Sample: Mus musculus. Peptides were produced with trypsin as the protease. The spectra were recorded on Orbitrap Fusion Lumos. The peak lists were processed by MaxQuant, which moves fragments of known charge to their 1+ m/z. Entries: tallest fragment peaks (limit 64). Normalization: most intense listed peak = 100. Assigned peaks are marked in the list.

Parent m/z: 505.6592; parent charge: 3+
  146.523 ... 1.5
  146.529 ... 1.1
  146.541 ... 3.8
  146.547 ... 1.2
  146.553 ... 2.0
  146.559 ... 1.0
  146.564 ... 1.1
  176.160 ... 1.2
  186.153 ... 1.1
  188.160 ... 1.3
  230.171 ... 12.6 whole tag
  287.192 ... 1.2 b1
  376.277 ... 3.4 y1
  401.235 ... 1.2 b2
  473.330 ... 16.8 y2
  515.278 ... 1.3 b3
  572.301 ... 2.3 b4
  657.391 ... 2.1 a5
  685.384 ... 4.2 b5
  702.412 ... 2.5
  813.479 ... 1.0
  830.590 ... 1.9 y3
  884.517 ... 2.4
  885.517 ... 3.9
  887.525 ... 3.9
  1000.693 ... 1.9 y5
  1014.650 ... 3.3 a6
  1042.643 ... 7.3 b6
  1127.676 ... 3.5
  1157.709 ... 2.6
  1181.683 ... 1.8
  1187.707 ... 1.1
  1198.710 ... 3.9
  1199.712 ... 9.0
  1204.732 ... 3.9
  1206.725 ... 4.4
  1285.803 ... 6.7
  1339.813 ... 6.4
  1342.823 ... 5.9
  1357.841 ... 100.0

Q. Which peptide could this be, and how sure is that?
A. [TMT6plex]-GNNGLK[TMT6plex]PK[TMT6plex] (99%)

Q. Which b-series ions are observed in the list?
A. b1, b2, b3, b4, b5 and b6.